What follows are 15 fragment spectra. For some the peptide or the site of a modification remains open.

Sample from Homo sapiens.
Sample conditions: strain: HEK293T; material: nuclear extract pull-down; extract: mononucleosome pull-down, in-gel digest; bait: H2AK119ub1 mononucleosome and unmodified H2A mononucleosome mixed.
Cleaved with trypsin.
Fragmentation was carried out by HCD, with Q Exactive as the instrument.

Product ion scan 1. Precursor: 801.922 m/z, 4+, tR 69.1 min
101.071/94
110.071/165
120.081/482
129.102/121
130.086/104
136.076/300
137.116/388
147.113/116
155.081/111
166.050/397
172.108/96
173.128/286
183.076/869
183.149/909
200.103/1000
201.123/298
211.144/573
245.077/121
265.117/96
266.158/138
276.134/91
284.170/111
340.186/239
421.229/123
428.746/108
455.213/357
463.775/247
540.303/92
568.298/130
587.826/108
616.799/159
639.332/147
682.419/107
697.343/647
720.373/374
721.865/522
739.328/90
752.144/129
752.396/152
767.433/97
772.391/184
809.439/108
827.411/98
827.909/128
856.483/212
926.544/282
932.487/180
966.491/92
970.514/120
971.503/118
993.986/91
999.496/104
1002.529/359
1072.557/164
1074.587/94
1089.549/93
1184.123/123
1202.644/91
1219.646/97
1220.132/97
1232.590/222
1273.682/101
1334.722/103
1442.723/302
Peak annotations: y2 +EK(+8) 284.170, y3 +H 421.229, y6 +PTT 720.373, y7 +K(+8) 856.483, y7^2+ 428.746, y8 +D 971.503, y9 +T 1072.557, y10 +C(cam) 1232.590, y10^2+ 616.799, y12 +PI 1442.723, y12^2+ 721.865, y13^2+ +T 772.391, y16^2+ +LFQ 966.491, y20^2+ 1184.123, y21^2+ +A 1219.646, y24^3+ +EDL 932.487, y26^3+ +PL 1002.529, y26^4+ 752.144, b2 +AQ 200.103, b12 1273.682, y1-H2O 137.116, y2-H2O 266.158, y14-H2O^2+ 827.411, y14-NH3^2+ 827.909, b2-NH3 183.076, a2 172.108, int PL-CO 183.149, int PL 211.144, int ED 245.077, int FQ 276.134, int PLE 340.186, int PLED 455.213, int PLEDL 568.298, int PLEDLA 639.332, imm. Q 101.071, imm. H 110.071, imm. F 120.081, y26^4+ isotope 752.396
Top candidate: AQPLEDLAGLK(+8)ELFQTPIC(cam)TDK(+8)PTTHEK(+8) (99%)
Stretches of unproven order: A1-Q2, P3-L4, E5-L7, G9-E12, L13-Q15, P17-I18, P23-T25, E27-K28

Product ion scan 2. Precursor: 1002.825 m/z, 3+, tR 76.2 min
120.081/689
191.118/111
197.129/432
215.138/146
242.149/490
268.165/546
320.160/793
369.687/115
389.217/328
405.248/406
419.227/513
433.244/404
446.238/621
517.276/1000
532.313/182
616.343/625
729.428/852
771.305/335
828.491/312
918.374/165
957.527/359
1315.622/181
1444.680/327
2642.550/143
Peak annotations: y2 +GR(+10) 242.149, y3 +F 389.217, y4 +G 446.238, y5 +A 517.276, y6 +V 616.343, y7 +L 729.428, y8 +V 828.491, y9 +E 957.527, y13 1444.680, b2 +IT 215.138, b4 +AF 433.244, b5 +V 532.313, b2-H2O 197.129, b3-H2O 268.165, a4 405.248, int TAF 320.160, int TAFV 419.227, imm. F 120.081
Top candidate: ITAFVPNDGC(cam)LNFIEENDEVLVAGFGR(+10) (90%)
Stretches of unproven order: I1-T2, A3-F4, P6-I14, E15-D18, G26-R27

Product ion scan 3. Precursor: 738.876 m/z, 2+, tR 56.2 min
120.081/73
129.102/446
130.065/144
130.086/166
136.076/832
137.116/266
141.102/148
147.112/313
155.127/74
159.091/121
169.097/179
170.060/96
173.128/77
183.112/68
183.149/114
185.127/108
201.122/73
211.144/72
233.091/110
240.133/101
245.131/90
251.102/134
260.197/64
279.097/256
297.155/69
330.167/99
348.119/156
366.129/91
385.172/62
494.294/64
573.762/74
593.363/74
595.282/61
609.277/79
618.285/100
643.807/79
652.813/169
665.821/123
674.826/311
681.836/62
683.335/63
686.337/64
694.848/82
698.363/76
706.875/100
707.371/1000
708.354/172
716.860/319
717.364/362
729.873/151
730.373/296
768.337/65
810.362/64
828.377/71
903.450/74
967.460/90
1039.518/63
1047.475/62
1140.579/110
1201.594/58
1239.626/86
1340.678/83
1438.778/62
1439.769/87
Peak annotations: y1 +K 147.112, y2 +L 260.197, y4 +YA 494.294, y5 +V 593.363, y9 1047.475, y12^2+ +TVT 674.826, b10^2+ 573.762, b11^2+ +A 609.277, b12^2+ +L 665.821, y1-H2O 129.102, y1-NH3 130.086, y7-NH3 828.377, p-H2O^2+ 729.873, imm. Y 136.076
Top candidate: KTVTAMDVVYALK + a calcium ion in place of two protons (+37.947 Da) (site open) (90%)

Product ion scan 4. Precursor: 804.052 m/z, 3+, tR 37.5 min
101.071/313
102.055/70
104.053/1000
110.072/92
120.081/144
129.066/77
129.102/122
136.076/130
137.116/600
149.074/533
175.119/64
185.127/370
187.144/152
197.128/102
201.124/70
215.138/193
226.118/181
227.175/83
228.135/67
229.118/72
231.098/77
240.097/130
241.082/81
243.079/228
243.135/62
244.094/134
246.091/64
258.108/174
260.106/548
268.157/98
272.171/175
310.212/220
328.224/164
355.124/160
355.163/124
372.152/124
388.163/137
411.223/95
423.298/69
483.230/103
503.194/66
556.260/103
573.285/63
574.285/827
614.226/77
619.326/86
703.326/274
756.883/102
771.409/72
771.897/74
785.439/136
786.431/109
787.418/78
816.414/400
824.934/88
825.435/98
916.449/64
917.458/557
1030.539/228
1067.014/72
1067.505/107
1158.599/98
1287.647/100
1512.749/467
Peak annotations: y1 +R(+10) 185.127, y4 +PYE 574.285, y5 +E 703.326, y6 +L 816.414, y7 +T 917.458, y8 +L 1030.539, y9 +Q 1158.599, y10 +E 1287.647, y12 +PQ 1512.749, y12^2+ 756.883, y13^2+ +K(+8) 824.934, b2 +MQ 260.106, b3 +Q 388.163, y2-NH3^2+ 149.074, y17-H2O^2+ 1067.014, y17-NH3^2+ 1067.505, b2-NH3 243.079, b5-NH3 614.226, int LT-CO 187.144, int LT-H2O 197.128, int LT 215.138, int PQ 226.118, int QE-H2O 240.097, int LE 243.135, int EN 244.094, int NM 246.091, int QE 258.108, int MK(+8) 268.157, int LTL-H2O 310.212, int LTL 328.224, int PQE 355.163, int QEN 372.152, int QENM 503.194, imm. Q 101.071, imm. E 102.055, imm. M 104.053, imm. Y 136.076, y13^2+ isotope 825.435
Top candidate: MQQENMK(+8)PQEQLTLEPYER(+10) (99%)
Stretches of unproven order: M1-Q2, E4-M6, P8-Q9, P16-E18

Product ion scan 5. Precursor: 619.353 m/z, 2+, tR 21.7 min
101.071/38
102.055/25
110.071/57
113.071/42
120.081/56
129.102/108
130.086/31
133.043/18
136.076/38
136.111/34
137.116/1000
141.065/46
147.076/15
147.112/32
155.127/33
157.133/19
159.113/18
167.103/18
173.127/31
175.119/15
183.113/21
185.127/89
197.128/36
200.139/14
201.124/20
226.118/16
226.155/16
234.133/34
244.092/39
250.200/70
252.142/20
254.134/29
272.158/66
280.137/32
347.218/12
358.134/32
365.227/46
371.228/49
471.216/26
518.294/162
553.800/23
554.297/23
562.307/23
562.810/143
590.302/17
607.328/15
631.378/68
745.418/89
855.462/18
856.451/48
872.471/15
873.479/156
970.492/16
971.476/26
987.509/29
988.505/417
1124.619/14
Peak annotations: y1 +R(+10) 185.127, y2 +S 272.158, y3 +V 371.228, y4 +F 518.294, y5 +I 631.378, y6 +N 745.418, y7 +Q 873.479, y8 +D 988.505, y9 +K(+8) 1124.619, y9^2+ 562.810, b2 +LK(+8) 250.200, b3 +D 365.227, b5 +QN 607.328, y7-H2O 855.462, y7-NH3 856.451, y8-H2O 970.492, y8-NH3 971.476, y9-H2O^2+ 553.800, y9-NH3^2+ 554.297, b3-H2O 347.218, b5-NH3 590.302, int DQ 244.092, int K(+8)D 252.142, int DQN 358.134, int DQNI 471.216, imm. Q 101.071, imm. F 120.081
Top candidate: LK(+8)DQNIFVSR(+10) (99%)
Stretches of unproven order: none

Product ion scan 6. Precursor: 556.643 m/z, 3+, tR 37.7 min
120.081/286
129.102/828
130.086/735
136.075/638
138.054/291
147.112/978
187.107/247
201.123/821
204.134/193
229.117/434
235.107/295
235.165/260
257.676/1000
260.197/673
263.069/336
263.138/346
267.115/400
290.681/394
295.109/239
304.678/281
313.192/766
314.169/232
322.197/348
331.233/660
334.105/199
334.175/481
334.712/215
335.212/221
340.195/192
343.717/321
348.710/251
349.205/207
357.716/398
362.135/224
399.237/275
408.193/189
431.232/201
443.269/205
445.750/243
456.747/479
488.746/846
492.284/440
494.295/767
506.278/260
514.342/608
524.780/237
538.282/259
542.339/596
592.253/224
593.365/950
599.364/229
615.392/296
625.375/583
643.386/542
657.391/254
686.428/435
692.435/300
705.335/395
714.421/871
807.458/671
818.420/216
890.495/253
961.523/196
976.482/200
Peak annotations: y1 +K 147.112, y2 +L 260.197, y3 +A 331.233, y4 +Y 494.295, y5 +V 593.365, y6 +V 692.435, y7 +D 807.458, b3 +(cam)-RKT 443.269, b4 +V 542.339, b5 +T 643.386, b5^2+ 322.197, b6 +A 714.421, b6^2+ 357.716, b7^2+ +M(ox) 431.232, b8 +D 976.482, b8^2+ 488.746, b9^2+ +V 538.282, y1-H2O 129.102, y1-NH3 130.086, y8-CH4SO 890.495, b5-H2O 625.375, b5-H2O^2+ 313.192, b6-H2O^2+ 348.710, b6-NH3^2+ 349.205, a4 514.342, a5 615.392, a6 686.428, int TV 201.123, int YA 235.107, int M(ox)D 263.069, int VY 263.138, int DVV 314.169, int AM(ox)D 334.105, int VYA 334.175, int M(ox)DV 362.135, imm. Y 136.075
Top candidate: (cam)-RKTVTAM(ox)DVVYALK (60%) or RK(cam)TVTAM(ox)DVVYALK (10%) or something unlisted (30%)

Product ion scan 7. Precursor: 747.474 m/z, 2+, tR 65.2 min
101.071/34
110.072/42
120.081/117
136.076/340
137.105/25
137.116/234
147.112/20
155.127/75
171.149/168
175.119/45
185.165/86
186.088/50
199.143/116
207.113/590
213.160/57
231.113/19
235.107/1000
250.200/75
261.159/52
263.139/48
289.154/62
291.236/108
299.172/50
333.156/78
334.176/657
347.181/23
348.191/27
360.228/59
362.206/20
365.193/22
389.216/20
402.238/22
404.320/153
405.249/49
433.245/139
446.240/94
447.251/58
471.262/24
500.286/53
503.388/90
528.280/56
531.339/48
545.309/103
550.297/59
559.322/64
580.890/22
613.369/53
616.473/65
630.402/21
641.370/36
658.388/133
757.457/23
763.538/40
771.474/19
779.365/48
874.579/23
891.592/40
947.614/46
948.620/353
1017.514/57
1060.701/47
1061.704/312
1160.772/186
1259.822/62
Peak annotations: y1 +K(+8) 155.127, y2 +K(+8) 291.236, y3 +L 404.320, y4 +V 503.388, y5 +L 616.473, y6 +F 763.538, y7 +Q 891.592, y8 +G 948.620, y9 +L 1061.704, y10 +V 1160.772, y10^2+ 580.890, b2 +AY 235.107, b3 +V 334.176, b4 +V 433.245, y1-H2O 137.116, y7-NH3 874.579, a2 207.113, a4 405.249, int VV-CO 171.149, int VL-CO 185.165, int GQ 186.088, int VV 199.143, int VL 213.160, int LK(+8) 250.200, int FL 261.159, int YV 263.139, int LGQ 299.172, int GQF 333.156, int FLV 360.228, int YVV 362.206, int QFL 389.216, int LGQF 446.240, imm. Q 101.071, imm. F 120.081, imm. Y 136.076
Top candidate: AYVVLGQFLVLK(+8)K(+8) (99%)
Stretches of unproven order: A1-Y2

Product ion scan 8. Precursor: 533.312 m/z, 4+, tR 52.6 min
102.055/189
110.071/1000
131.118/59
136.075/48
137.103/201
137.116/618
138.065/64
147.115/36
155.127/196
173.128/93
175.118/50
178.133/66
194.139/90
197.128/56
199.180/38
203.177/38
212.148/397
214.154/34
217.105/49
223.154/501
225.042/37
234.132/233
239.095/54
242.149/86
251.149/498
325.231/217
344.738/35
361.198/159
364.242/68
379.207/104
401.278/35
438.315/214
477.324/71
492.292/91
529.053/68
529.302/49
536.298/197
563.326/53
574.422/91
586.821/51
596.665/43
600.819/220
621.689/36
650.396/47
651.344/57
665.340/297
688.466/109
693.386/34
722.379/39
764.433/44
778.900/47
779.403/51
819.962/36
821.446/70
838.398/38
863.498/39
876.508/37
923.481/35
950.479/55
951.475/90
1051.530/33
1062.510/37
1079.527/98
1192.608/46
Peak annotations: y1 +K(+8) 155.127, y2 +G 212.148, y3 +L 325.231, y4 +L 438.315, y5 +K(+8) 574.422, y6 +N 688.466, y6^2+ 344.738, y7^2+ +L 401.278, y14^2+ 819.962, y15^2+ +L 876.508, b2 +HL 251.149, b3 +Q 379.207, b4 +L 492.292, b5 +A 563.326, b9^2+ 536.298, b10^2+ +E 600.819, b11^2+ +E 665.340, b13^2+ +LN 778.900, y1-H2O 137.116, y2-H2O 194.139, b3-H2O 361.198, a2 223.154, p-NH3^4+ 529.053, int LQ-CO 214.154, int LQ 242.149, int LNK(+8) 364.242, int LNK(+8)L 477.324, imm. E 102.055, imm. H 110.071, p-NH3^4+ isotope 529.302, b13^2+ isotope 779.403
Top candidate: HLQLAIR(+10)NDEELNK(+8)LLGK(+8) (99%)
Stretches of unproven order: H1-L2, I6-D9

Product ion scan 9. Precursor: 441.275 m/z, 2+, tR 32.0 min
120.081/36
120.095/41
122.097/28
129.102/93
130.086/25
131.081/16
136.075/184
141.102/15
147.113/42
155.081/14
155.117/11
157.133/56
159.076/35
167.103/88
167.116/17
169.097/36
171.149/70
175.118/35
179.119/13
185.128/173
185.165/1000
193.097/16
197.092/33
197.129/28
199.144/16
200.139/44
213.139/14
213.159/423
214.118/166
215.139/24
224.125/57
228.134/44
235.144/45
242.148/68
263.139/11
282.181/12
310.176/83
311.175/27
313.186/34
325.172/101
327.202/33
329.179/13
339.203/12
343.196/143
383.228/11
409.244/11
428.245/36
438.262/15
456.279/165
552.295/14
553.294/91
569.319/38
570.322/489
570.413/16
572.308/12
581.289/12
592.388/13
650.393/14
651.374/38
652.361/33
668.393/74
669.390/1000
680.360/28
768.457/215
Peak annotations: y1 +R(+10) 185.128, y2 +G 242.148, y3 +T 343.196, y4 +L 456.279, y5 +N 570.322, y6 +V 669.390, y7 +V 768.457, b2 +IV 213.159, y1-H2O 167.116, y5-NH3 553.294, y6-H2O 651.374, y6-NH3 652.361, b4-NH3 409.244, a2 185.165, int TG-CO 131.081, int TG 159.076, int VV-CO 171.149, int LT-H2O 197.129, int VV 199.144, int NL-CO 200.139, int VN 214.118, int LT 215.139, int NL 228.134, int VVN 313.186, int VNL 327.202, int NLT 329.179
Top candidate: IVVNLTGR(+10) (99%)
Stretches of unproven order: none

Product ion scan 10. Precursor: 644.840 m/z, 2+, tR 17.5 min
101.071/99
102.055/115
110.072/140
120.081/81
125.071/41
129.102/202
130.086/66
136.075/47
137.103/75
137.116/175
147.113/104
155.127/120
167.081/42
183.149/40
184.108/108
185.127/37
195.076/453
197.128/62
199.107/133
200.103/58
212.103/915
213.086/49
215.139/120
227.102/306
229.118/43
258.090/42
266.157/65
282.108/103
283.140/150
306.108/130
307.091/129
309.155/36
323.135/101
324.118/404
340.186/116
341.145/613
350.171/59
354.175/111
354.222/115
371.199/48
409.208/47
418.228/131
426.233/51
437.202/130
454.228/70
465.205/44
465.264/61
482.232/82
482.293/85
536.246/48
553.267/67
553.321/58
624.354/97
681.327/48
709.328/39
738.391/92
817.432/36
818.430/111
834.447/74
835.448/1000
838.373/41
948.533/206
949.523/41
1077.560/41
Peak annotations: y1 +K(+8) 155.127, y3 +AQ 354.222, y5 +AQ 553.321, y6 +A 624.354, y7 +N 738.391, y8 +P 835.448, y8^2+ 418.228, y9 +L 948.533, b2 +NP 212.103, b3 +E 341.145, b4 +L 454.228, y1-H2O 137.116, y2-NH3 266.157, y8-NH3 818.430, b2-NH3 195.076, b3-H2O 323.135, b3-NH3 324.118, b4-NH3 437.202, a2 184.108, a4 426.233, int PE-CO 199.107, int AQ 200.103, int PE 227.102, int PNA 283.140, int PEL 340.186, int PNAA 354.175, int PNAAQ 482.232, imm. Q 101.071, imm. E 102.055
Top candidate: NPELPNAAQAQK(+8) (99%)
Stretches of unproven order: N1-P2, A8-Q9, A10-Q11

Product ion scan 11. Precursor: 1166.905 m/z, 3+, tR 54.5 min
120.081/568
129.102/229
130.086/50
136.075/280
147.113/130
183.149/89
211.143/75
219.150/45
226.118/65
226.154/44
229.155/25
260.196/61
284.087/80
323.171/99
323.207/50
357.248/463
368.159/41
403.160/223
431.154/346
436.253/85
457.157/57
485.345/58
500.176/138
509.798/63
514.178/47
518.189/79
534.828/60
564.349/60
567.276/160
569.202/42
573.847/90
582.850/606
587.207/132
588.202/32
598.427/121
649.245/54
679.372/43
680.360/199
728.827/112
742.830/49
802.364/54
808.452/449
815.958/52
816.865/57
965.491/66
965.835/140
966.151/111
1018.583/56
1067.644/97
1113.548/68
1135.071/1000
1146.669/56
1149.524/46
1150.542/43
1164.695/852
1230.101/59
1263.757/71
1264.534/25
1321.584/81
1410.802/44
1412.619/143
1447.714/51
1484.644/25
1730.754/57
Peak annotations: y1 +K 147.113, y2 +L 260.196, y3 +P 357.248, y4 +K 485.345, y5 +I 598.427, y9 1067.644, y10 +P 1164.695, y10^2+ 582.850, y11 +V 1263.757, y14^2+ +GYF 815.958, y21^2+ 1230.101, b3 +EN(-nh3)G 284.087, b4 +F 431.154, b5 +S 518.189, b13 1412.619, y1-H2O 129.102, y1-NH3 130.086, y10-H2O 1146.669, y10-H2O^2+ 573.847, b5-H2O 500.176, b6-H2O 587.207, b11-H2O 1150.542, a4 403.160, int PL-CO 183.149, int PL 211.143, int PQ 226.118, int PK 226.154, int PPQ 323.171, int PPK 323.207, int GYF 368.159, int PPQI 436.253, int PEDD 457.157, int PEDDG 514.178, int PPQIK 564.349, int PPKED 567.276, int PPQIKD 679.372, int PPKEDI 680.360, imm. F 120.081, imm. Y 136.075
Top candidate: EN(-nh3)GFSSPPQIKDEPEDDGYFVPPKEDIKPLK (40%) or something unlisted (60%)

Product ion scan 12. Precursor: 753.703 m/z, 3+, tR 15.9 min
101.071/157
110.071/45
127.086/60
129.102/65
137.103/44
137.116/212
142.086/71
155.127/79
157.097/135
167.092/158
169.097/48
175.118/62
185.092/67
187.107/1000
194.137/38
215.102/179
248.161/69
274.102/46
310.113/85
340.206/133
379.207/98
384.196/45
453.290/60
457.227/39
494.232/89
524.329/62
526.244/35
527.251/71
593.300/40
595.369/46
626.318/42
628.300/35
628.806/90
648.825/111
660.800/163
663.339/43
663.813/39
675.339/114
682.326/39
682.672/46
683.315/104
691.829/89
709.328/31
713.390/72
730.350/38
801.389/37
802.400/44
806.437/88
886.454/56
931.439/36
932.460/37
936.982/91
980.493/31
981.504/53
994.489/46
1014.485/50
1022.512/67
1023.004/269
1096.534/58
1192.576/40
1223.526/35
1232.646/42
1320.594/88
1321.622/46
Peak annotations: y1 +K(+8) 155.127, y3 +GQ 340.206, y4 +L 453.290, y5 +A 524.329, y6 +A 595.369, y9 +EEQ 981.504, y10 +D 1096.534, y11 +K(+8) 1232.646, y13^2+ +GK(+8) 713.390, y15^2+ +SV 806.437, y16^2+ +C(cam) 886.454, y17^2+ +T 936.982, y18^2+ +D 994.489, y19^2+ +G 1023.004, b2 +DV 215.102, y1-H2O 137.116, y19-NH3^2+ 1014.485, a2 187.107, int VG-CO 129.102, int VG 157.097, int GK(+8) 194.137, int GDT 274.102, imm. Q 101.071
Top candidate: DVGDTC(cam)SVGK(+8)K(+8)DEEQAALGQK(+8) (99%)
Stretches of unproven order: D1-V2, S7-V8, G9-K10, E13-Q15, G19-Q20

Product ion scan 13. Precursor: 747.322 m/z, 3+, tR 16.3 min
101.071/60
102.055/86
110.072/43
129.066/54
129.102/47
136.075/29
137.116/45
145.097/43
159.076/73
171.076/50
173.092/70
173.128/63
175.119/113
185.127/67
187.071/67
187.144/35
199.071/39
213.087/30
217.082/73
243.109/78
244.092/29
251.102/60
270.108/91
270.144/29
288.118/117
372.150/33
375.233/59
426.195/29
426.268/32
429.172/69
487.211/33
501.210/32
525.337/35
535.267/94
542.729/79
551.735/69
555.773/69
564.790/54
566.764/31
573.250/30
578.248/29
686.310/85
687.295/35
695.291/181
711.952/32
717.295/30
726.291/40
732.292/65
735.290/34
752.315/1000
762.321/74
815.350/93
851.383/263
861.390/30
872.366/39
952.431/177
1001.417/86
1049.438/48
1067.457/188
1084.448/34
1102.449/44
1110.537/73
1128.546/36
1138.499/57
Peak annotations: y1 +R 175.119, y3 +SL 375.233, y4 +C(cam) 535.267, y5 +C(cam) 695.291, y6 +G 752.315, y7 +V 851.383, y7^2+ 426.195, y8 +T 952.431, y9 +D 1067.457, y10 +A 1138.499, b2 +AG 129.066, b3 +N 243.109, b4 +E(cam) 429.172, b6 +KE 686.310, b7 +E 815.350, b8 +G 872.366, b9 +E 1001.417, b9^2+ 501.210, b10 +T 1102.449, b10^2+ 551.735, y6-NH3 735.290, y9-H2O 1049.438, b10-H2O 1084.448, b10-H2O^2+ 542.729, b11-H2O^2+ 578.248, a2 101.071, int TA-CO 145.097, int EG-CO 159.076, int TA 173.092, int EG 187.071, int DT-H2O 199.071, int DT 217.082, int GET-H2O 270.108, int GET 288.118, int E(cam)KEE 573.250, imm. E 102.055
Top candidate: AGNE(cam)KEEGETADTVGC(cam)C(cam)SLR (25%) or AGNEKE(cam)EGETADTVGC(cam)C(cam)SLR (25%) or AGNEK(cam)EEGETADTVGC(cam)C(cam)SLR (15%) or something unlisted (35%)

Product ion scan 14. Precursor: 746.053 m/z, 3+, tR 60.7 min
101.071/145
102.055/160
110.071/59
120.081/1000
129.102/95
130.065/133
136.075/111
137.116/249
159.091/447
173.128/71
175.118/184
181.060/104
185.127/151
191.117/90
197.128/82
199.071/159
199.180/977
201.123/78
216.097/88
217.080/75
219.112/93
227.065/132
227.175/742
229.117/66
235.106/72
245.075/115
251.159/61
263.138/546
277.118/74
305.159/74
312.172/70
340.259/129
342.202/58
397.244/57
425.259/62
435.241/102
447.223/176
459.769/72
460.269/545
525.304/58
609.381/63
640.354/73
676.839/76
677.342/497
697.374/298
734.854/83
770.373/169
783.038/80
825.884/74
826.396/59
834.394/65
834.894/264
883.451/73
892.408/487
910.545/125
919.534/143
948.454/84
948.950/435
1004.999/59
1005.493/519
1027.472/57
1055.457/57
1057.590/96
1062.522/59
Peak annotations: y1 +R(+10) 185.127, y8 919.534, y8^2+ 460.269, y12^2+ 677.342, y13^2+ +D 734.854, y14^2+ +A 770.373, y15^2+ +E 834.894, y16^2+ +D 892.408, y17^2+ +L 948.950, y18^2+ +I 1005.493, b2 +II 227.175, b3 +I 340.259, y15-H2O^2+ 825.884, a2 199.180, int TD-H2O 199.071, int LD-CO 201.123, int TD 217.080, int DE-H2O 227.065, int LD 229.117, int DE 245.075, int ILD 342.202, imm. Q 101.071, imm. E 102.055
Top candidate: IIILDEADSMTDGAQQALR(+10)R(+10) (90%)
Stretches of unproven order: S9-D12, G13-R19

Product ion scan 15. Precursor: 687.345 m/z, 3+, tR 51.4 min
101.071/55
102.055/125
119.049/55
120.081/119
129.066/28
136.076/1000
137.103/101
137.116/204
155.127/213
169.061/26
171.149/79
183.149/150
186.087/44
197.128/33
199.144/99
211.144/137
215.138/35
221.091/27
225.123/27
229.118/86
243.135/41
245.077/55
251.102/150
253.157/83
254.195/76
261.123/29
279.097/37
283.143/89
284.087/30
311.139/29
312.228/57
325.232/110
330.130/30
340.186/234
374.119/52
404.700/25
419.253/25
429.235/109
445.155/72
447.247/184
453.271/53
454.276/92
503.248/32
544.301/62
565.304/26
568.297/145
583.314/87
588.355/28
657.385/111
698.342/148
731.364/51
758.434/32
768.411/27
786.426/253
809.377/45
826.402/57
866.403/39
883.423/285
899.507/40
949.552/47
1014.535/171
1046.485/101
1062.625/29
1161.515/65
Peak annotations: y1 +K(+8) 155.127, y2 +V 254.195, y3 +A 325.232, y4 +E 454.276, y5 +E 583.314, y6 +D 698.342, y7 +Q 826.402, y8 +G 883.423, y9 +Y 1046.485, y10 +D 1161.515, b3 +K(+8)FY 447.247, b4 +P 544.301, b5 +L 657.385, b6 +E 786.426, b7 +I 899.507, b8 +D 1014.535, y1-H2O 137.116, y5-H2O 565.304, y7-NH3 809.377, y7-H2O^2+ 404.700, y8-NH3 866.403, b3-H2O 429.235, b6-H2O 768.411, a3 419.253, a6 758.434, int PL-CO 183.149, int GQ 186.087, int PL 211.144, int LE-CO 215.138, int YG 221.091, int LE-H2O 225.123, int ID 229.118, int LE 243.135, int DE 245.077, int DY-CO 251.102, int YP 261.123, int DY 279.097, int FY-CO 283.143, int FY 311.139, int EEA 330.130, int PLE 340.186, int DEE 374.119, int DEEA 445.155, int PLEI 453.271, int YPLE 503.248, int PLEID 568.297, int PLEIDY 731.364, imm. Q 101.071, imm. E 102.055, imm. F 120.081, imm. Y 136.076
Top candidate: K(+8)FYPLEIDYGQDEEAVK(+8) (99%)
Stretches of unproven order: K1-Y3